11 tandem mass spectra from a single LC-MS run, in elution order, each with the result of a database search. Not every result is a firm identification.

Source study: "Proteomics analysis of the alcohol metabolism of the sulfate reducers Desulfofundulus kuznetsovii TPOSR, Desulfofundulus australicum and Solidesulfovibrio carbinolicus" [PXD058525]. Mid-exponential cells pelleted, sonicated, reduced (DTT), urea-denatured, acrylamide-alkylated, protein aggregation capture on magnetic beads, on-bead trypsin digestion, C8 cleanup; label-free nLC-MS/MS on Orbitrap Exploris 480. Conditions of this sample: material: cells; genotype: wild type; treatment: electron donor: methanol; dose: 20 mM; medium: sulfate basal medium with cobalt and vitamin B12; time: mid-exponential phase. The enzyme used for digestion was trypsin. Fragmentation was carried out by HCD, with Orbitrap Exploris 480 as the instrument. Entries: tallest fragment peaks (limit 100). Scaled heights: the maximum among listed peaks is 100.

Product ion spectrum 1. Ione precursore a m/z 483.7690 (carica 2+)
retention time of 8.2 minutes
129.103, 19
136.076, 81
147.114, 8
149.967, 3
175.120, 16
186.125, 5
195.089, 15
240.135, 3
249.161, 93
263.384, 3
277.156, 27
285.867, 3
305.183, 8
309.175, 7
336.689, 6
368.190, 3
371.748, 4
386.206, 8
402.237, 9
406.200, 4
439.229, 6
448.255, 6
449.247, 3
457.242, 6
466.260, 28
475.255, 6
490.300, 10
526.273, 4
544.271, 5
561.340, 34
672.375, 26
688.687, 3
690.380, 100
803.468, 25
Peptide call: YLEAGKASK
ID confidence: high, 99%
Annotation: y1-H2O = 129.103 | imm(Y) = 136.076 | y1 = 147.114 | int. GK = 186.125 | a2 = 249.161 | b2 = 277.156 | y3 = 305.183 | y7-H2O^2+ = 336.689 | int. EAGK = 386.206 | y8^2+ = 402.237 | b3 = 406.200 | precursor-NH3^2+ = 475.255 | y5 = 490.300 | y6 = 561.340 | y7-H2O = 672.375 | y7 = 690.380 | y8 = 803.468

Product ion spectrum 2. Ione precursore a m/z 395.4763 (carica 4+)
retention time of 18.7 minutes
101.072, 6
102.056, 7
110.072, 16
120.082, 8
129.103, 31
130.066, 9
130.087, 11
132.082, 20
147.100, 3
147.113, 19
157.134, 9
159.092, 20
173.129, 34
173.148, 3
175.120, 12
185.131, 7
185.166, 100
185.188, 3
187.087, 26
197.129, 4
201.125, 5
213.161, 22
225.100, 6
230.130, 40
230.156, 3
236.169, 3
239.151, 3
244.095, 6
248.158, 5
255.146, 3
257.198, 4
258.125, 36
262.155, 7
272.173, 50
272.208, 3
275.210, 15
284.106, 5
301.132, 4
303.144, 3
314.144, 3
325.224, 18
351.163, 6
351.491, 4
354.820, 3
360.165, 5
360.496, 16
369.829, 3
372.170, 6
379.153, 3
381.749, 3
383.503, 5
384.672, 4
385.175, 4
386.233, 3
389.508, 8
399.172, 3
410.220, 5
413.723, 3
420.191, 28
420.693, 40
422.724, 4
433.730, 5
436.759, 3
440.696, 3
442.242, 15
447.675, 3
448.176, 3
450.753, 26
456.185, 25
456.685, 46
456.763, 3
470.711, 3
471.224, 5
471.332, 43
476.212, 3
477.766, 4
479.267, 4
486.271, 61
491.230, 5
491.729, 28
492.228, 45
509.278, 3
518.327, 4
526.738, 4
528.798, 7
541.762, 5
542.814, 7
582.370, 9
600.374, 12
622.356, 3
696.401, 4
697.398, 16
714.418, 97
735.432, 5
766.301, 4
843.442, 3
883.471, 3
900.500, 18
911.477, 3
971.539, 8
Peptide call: HSGKLPSHLLQFSK
ID confidence: fairly high, 90%
Annotation: imm(Q) = 101.072 | imm(H) = 110.072 | imm(F) = 120.082 | y1-H2O = 129.103 | y1-NH3 = 130.087 | y1 = 147.113 | b2 = 225.100 | y4^2+ = 255.146 | b5^2+ = 262.155 | b4 = 410.220 | b8-H2O^2+ = 413.723 | b8^2+ = 422.724 | y7^2+ = 436.759 | b9^2+ = 479.267 | y4 = 509.278 | y9^2+ = 528.798 | y5 = 622.356 | y6 = 735.432

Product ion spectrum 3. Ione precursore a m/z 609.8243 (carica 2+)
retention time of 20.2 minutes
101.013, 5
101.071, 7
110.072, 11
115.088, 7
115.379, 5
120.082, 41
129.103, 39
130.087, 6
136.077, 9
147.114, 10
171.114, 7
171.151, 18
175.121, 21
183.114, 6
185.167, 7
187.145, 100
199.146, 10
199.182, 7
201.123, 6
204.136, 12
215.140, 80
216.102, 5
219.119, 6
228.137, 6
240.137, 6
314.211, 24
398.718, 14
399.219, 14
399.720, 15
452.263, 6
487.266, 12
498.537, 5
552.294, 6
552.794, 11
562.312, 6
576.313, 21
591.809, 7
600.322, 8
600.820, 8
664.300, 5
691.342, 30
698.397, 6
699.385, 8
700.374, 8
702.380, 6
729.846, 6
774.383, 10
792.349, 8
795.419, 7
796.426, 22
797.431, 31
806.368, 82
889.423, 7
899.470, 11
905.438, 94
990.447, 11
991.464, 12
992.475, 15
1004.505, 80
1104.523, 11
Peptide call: TLVVDDSNSIR
ID confidence: high, 99%
Annotation: int. VV-CO = 171.151 | y1 = 175.121 | int. SI-H2O = 183.114 | a2 = 187.145 | int. VV = 199.146 | int. SI = 201.123 | b2 = 215.140 | b3 = 314.211 | y5 = 576.313 | precursor-H2O^2+ = 600.820 | y6 = 691.342 | y7 = 806.368 | y8 = 905.438 | y9 = 1004.505

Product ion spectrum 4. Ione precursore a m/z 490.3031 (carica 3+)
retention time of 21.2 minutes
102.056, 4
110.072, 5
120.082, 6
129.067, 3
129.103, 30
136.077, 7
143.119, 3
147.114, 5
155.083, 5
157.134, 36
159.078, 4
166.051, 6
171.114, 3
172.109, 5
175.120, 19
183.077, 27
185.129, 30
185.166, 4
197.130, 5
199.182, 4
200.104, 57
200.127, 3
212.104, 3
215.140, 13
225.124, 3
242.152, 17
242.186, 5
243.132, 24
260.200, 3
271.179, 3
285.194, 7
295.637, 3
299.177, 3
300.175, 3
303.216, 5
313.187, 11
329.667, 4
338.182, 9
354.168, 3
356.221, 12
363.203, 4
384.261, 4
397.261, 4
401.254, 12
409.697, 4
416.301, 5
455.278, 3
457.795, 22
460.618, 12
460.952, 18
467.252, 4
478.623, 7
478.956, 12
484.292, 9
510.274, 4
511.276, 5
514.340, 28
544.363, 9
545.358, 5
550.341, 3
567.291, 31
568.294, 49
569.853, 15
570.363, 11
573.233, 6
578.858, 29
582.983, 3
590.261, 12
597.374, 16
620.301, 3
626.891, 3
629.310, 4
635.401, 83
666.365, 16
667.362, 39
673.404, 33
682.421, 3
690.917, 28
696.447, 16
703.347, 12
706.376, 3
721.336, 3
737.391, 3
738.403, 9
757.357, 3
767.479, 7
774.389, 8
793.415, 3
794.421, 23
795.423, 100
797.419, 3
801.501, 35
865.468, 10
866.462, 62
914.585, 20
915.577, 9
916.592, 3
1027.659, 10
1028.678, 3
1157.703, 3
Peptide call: AQLEILKEQIKR
ID confidence: high, 99%
Annotation: imm(E) = 102.056 | a2 = 172.109 | y1 = 175.120 | b2-NH3 = 183.077 | b2 = 200.104 | a3 = 285.194 | y2 = 303.216 | b3 = 313.187 | int. LEI = 356.221 | y6^2+ = 401.254 | y3 = 416.301 | y7^2+ = 457.795 | y8^2+ = 514.340 | y4 = 544.363 | y9-H2O^2+ = 569.853 | y9^2+ = 578.858 | y10-NH3^2+ = 626.891 | y10^2+ = 635.401 | y5 = 673.404 | y11-NH3^2+ = 690.917 | y6 = 801.501 | y7 = 914.585
Likely interfering peptide: KEM(ox)ANIAVLSHLK/3 at m/z 490.61, with y1 = 147.114 | y2 = 260.200 | y3 = 397.261 | y4 = 484.292 | b5 = 590.261 | y5 = 597.374 | y6 = 696.447 | b6 = 703.347 | y7 = 767.479 | b7 = 774.389

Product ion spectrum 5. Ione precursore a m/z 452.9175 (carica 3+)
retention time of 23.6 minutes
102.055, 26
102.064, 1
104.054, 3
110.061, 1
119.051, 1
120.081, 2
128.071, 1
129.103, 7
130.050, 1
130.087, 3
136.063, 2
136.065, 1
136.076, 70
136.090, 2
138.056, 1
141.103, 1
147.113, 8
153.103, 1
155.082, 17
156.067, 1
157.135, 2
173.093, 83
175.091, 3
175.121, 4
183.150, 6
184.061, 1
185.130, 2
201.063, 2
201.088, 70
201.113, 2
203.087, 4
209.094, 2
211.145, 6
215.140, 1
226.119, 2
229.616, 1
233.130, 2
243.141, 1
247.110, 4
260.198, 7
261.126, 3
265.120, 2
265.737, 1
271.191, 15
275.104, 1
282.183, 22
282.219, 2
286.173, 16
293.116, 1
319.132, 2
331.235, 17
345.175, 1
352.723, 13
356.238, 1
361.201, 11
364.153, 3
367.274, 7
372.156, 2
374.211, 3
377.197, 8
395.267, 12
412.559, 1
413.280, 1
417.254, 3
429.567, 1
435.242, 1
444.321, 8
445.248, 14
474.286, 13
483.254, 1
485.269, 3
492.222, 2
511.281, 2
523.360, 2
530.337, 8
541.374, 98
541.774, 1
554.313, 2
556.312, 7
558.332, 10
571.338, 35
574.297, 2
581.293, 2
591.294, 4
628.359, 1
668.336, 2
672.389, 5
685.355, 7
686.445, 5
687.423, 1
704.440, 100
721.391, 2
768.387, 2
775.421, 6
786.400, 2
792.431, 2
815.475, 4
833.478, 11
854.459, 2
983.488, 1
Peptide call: NKLEAETPIWR
ID confidence: fairly high, 90%
Annotation: imm(E) = 102.055 | y1 = 175.121 | b2-NH3 = 226.119 | b2 = 243.141 | y4^2+ = 286.173 | b3 = 356.238 | y2 = 361.201 | y3 = 474.286 | b4 = 485.269 | y4-NH3 = 554.313 | b5 = 556.312 | y4 = 571.338 | b6-NH3 = 668.336 | y5 = 672.389 | b6 = 685.355 | b7-H2O = 768.387 | b7 = 786.400 | y7-H2O = 854.459 | y8-H2O = 983.488
Likely interfering peptide: AEYPLAIK/2 at m/z 452.76, with y1 = 147.113 | b2 = 201.088 | y2 = 260.198 | y3 = 331.235 | b3 = 364.153 | y4 = 444.321 | y5 = 541.374 | y6 = 704.440 | y7 = 833.478

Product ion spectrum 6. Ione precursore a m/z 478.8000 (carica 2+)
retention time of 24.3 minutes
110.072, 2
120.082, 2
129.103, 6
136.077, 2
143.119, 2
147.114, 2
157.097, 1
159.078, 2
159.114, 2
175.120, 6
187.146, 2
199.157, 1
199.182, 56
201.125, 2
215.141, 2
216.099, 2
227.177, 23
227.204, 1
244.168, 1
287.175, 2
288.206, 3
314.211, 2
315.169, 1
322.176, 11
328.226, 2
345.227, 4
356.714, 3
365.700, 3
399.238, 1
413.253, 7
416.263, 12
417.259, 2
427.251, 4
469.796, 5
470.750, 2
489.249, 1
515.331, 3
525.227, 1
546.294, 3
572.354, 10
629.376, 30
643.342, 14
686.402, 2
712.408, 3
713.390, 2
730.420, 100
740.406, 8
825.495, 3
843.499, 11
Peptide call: LLTGGVAGLR
ID confidence: high, 99%
Annotation: int. GV-CO = 129.103 | int. GV = 157.097 | int. TG = 159.078 | y1 = 175.120 | int. LT-CO = 187.146 | a2 = 199.182 | int. LT = 215.141 | int. TGG = 216.099 | b2 = 227.177 | y2 = 288.206 | int. TGGV = 315.169 | b3 = 328.226 | y3 = 345.227 | y8-H2O^2+ = 356.714 | y4-NH3 = 399.238 | y9-H2O^2+ = 413.253 | y4 = 416.263 | precursor-H2O^2+ = 469.796 | y5 = 515.331 | y6 = 572.354 | y7 = 629.376 | y8-H2O = 712.408 | y8-NH3 = 713.390 | y8 = 730.420 | y9-H2O = 825.495 | y9 = 843.499

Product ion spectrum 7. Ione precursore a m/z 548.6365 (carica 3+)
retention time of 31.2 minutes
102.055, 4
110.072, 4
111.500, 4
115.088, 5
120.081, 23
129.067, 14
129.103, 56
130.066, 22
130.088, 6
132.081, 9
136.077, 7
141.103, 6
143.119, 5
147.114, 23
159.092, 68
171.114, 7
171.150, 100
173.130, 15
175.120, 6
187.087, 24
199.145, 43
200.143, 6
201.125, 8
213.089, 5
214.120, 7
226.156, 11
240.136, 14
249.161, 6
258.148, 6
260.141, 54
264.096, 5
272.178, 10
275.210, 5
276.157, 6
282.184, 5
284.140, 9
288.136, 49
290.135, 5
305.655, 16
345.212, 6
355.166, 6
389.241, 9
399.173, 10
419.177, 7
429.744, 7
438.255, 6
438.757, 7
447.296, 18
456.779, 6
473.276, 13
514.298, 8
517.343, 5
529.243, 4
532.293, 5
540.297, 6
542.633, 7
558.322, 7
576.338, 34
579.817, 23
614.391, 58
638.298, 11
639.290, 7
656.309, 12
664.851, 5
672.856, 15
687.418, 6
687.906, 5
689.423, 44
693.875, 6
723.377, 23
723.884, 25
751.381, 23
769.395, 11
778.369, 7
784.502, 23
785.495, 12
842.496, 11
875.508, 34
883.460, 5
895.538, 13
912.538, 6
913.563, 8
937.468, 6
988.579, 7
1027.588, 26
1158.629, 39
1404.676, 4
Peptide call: VVTWMDQGLPKLEK
ID confidence: high, 99%
Annotation: imm(E) = 102.055 | y1-H2O = 129.103 | y2-NH3^2+ = 130.066 | y1-NH3 = 130.088 | int. GL-CO = 143.119 | y1 = 147.114 | imm(W) = 159.092 | int. GL = 171.114 | a2 = 171.150 | int. VT-CO = 173.130 | b2 = 199.145 | int. VT = 201.125 | int. PK = 226.156 | y2-H2O = 258.148 | int. TW-CO = 260.141 | y2 = 276.157 | b3-H2O = 282.184 | int. TW = 288.136 | y3 = 389.241 | int. TWM = 419.177 | y8^2+ = 456.779 | y9^2+ = 514.298 | y4 = 517.343 | precursor-H2O^3+ = 542.633 | y10^2+ = 579.817 | y5 = 614.391 | y11^2+ = 672.856 | y12^2+ = 723.377 | y12^2+ iso1 = 723.884 | y7 = 784.502 | y8-NH3 = 895.538 | y9 = 1027.588 | y10 = 1158.629

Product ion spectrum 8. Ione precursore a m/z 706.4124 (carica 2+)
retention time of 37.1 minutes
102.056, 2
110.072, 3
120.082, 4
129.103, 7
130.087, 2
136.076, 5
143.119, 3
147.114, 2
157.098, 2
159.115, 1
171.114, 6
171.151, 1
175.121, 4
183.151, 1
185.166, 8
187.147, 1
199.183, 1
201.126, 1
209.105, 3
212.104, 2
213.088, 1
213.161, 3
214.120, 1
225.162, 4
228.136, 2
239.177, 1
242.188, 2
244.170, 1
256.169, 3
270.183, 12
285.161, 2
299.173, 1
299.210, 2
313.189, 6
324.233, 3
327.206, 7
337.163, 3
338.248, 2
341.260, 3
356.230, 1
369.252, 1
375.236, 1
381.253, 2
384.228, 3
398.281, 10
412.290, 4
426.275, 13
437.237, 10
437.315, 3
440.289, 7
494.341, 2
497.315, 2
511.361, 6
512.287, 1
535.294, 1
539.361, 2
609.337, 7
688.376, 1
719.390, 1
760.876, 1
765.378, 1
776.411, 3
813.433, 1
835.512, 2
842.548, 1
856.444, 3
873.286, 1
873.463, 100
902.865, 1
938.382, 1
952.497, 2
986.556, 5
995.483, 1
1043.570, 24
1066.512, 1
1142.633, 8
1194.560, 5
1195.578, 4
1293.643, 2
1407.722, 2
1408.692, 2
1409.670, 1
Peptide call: IGVVGIPGGWSTLR
ID confidence: high, 99%
Annotation: int. GV-CO = 129.103 | a2 = 143.119 | int. GV = 157.098 | b2 = 171.114 | y1 = 175.121 | int. PGG = 212.104 | a3 = 242.188 | int. GVV = 256.169 | b3 = 270.183 | int. GVVG = 313.189 | a4 = 341.260 | b4 = 369.252 | a5 = 398.281 | b5 = 426.275 | y8^2+ = 437.237 | a6 = 511.361 | b6 = 539.361 | y6 = 719.390 | y7 = 776.411 | y8-NH3 = 856.444 | y8 = 873.463 | y9 = 986.556 | y10 = 1043.570 | y11 = 1142.633
Likely interfering peptide: IVGGVAVINVGAATETEMKEK/3 at m/z 706.05, with y1 = 147.114 | b2 = 213.161 | b4 = 327.206 | b6 = 497.315 | y4 = 535.294 | y8 = 995.483 | y9 = 1066.512 | y12 = 1293.643

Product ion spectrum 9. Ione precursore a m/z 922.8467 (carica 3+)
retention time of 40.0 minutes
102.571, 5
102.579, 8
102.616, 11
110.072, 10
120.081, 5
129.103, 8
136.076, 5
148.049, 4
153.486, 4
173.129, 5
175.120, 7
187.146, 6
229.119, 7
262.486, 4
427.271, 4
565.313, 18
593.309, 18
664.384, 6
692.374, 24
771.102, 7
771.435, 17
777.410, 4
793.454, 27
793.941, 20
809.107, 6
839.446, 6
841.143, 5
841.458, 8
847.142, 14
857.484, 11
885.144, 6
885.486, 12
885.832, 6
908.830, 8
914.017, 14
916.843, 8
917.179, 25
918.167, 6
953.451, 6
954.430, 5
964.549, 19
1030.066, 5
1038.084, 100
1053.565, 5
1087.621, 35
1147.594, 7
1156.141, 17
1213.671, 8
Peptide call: IDLNHVFTLQPTRPNTVFGIGALSR
ID confidence: fairly high, 90%
Annotation: imm(H) = 110.072 | imm(F) = 120.081 | y1 = 175.120 | b2 = 229.119 | a5 = 565.313 | b5 = 593.309 | a6 = 664.384 | b6 = 692.374 | y15^2+ = 793.454 | y22^3+ = 809.107 | b7 = 839.446 | y16^2+ = 857.484 | y17^2+ = 914.017 | precursor-H2O^3+ = 916.843 | precursor-NH3^3+ = 917.179 | y18^2+ = 964.549 | y19^2+ = 1038.084 | b9 = 1053.565 | y20^2+ = 1087.621 | y21^2+ = 1156.141 | y12-H2O = 1213.671

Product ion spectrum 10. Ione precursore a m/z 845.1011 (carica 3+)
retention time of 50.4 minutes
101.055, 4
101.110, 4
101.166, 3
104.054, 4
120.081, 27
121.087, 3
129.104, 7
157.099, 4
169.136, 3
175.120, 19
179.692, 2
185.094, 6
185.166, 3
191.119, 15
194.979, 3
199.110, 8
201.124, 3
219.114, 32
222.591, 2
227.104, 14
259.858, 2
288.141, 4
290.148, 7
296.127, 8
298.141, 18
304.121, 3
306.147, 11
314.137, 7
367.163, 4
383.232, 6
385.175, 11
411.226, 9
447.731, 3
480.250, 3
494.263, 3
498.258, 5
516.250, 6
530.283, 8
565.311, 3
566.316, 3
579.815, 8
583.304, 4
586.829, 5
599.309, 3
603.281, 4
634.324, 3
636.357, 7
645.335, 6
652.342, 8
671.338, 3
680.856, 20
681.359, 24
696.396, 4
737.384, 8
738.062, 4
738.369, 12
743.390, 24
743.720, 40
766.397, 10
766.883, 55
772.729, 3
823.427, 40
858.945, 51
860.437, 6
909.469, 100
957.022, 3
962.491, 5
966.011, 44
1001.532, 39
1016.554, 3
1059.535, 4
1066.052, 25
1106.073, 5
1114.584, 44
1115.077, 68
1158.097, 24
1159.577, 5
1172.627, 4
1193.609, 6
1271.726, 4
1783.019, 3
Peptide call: FASPEALTALGDAAANLFTRPEDR
ID confidence: high, 99%
Annotation: imm(F) = 120.081 | imm(F) iso1 = 121.087 | int. SP-CO = 157.099 | y1 = 175.120 | int. SP = 185.094 | a2 = 191.119 | int. PE-CO = 199.110 | b2 = 219.114 | int. PE = 227.104 | b3-H2O = 288.141 | y2 = 290.148 | int. SPE-H2O = 296.127 | int. PEA = 298.141 | b3 = 306.147 | int. SPE = 314.137 | int. ASPE = 385.175 | int. PEAL = 411.226 | y4 = 516.250 | b6 = 603.281 | y11^2+ = 645.335 | y12^2+ = 680.856 | y12^2+ iso1 = 681.359 | y13^2+ = 738.369 | y21^3+ = 743.390 | y21^3+ iso1 = 743.720 | y14^2+ = 766.883 | y15^2+ = 823.427 | y16^2+ = 858.945 | y17^2+ = 909.469 | y18^2+ = 966.011 | b10 = 1001.532 | y20^2+ = 1066.052 | y21-NH3^2+ = 1106.073 | y21^2+ = 1114.584 | y21^2+ iso1 = 1115.077 | y22^2+ = 1158.097 | y23^2+ = 1193.609

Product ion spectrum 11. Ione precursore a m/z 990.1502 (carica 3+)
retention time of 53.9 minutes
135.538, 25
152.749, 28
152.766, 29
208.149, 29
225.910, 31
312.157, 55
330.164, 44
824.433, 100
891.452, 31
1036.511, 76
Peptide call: DTIVPWPDPAATGFTFSEPDPELFYR
ID confidence: low, 60%
Annotation: b3-H2O = 312.157 | b3 = 330.164 | y6 = 824.433 | y8 = 1036.511